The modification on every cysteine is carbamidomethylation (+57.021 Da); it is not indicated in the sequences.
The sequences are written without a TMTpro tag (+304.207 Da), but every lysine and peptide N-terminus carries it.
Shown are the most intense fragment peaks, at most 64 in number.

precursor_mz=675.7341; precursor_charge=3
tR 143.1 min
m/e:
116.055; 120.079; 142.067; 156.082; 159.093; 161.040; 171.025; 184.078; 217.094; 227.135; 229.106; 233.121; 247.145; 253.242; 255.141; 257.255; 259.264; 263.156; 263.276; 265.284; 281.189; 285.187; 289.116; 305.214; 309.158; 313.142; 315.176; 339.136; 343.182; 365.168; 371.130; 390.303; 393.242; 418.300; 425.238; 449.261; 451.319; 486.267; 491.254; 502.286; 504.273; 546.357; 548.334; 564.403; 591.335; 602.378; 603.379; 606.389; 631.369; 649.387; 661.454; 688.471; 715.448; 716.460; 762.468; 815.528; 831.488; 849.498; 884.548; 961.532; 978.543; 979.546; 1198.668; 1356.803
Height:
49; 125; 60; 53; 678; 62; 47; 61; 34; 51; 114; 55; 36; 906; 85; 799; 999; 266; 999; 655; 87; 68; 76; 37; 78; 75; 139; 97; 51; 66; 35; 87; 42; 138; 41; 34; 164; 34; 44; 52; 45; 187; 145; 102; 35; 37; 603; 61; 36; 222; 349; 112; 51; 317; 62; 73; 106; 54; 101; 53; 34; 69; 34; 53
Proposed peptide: GSVTLSEICLPLK
Probability correct: 90%
Modifications: only the fixed ones | Elemental formula: C78[13C]14H159N17[15N]4O26S | Calculated monoisotopic mass: 2024.1837 Da | Mass error: -1.6 ppm | Bonds covered: 9 of 12 | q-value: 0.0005 | Observed mass: 2024.180 Da
Labelled peaks: whole tag 305.214, b2+ 449.261, y1+ 451.319, b3+ 548.334, y2+ 564.403, b4-H2O+ 631.369, b4+ 649.387, y3+ 661.454, b5+ 762.468, b6-H2O+ 831.488, b6+ 849.498, b7+ 978.543

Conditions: Material from Cricetulus griseus was analysed. Experimental condition: run type: fraction series; strain: CHO-K1 GS; material: cells; extract: tryptic peptides, high pH reversed-phase fraction; fraction: fraction 4. Protein digestion was performed with trypsin. The instrument used was timsTOF Pro.